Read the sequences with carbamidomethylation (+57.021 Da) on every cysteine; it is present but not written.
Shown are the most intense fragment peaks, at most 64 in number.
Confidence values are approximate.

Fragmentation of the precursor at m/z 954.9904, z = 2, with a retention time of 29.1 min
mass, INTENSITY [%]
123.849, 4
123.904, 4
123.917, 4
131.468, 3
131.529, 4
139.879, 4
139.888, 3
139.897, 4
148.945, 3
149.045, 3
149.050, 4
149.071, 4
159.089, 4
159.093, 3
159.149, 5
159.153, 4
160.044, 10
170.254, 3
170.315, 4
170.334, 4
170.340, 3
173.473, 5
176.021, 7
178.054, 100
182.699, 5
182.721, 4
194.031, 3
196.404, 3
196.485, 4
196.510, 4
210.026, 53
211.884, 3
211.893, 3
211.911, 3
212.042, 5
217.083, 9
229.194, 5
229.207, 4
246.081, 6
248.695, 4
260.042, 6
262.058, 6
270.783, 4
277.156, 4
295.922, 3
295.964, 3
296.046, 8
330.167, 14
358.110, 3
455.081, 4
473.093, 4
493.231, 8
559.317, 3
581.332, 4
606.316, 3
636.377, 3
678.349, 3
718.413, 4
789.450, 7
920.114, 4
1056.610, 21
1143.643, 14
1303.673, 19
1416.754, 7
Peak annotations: 217.08: b2, 330.17: b3, 493.23: b4, 559.32: y6-NH3, 606.32: b5, 718.41: y8, 789.45: y9, 1056.61: y12, 1143.64: y13, 1303.67: y14, 1416.75: y15
Proposed peptide: SEIYLCSPAVAAASAITGK (good, 90%)
Mods: only the fixed ones
Elemental formula: C83H137N21O28S
Theoretical neutral mass: 1907.9663 Da
Precursor mass error: -0.0 ppm
Bonds covered: 8 of 18
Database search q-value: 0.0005
Observed mass: 1907.966 Da
Residues the ladder does not order: S1-E2, P8-V10, A12-K19

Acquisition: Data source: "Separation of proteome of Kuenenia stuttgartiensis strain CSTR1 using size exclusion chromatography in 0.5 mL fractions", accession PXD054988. Derived from Candidatus Kuenenia stuttgartensis. Cell extract of the anammox bacterium Kuenenia stuttgartiensis strain CSTR1 was separated by size exclusion chromatography into 0.5 mL fractions. Each fraction and the crude extract were analysed by shotgun proteomics to map protein elution profiles. The sample: run type: fraction series; strain: CSTR1; material: cell extract; extract: size exclusion fraction F17 (0.5 mL); fraction: F17. The peptides come from proteins digested with trypsin. For these measurements the instrument was Orbitrap Fusion and fragmentation was done by HCD.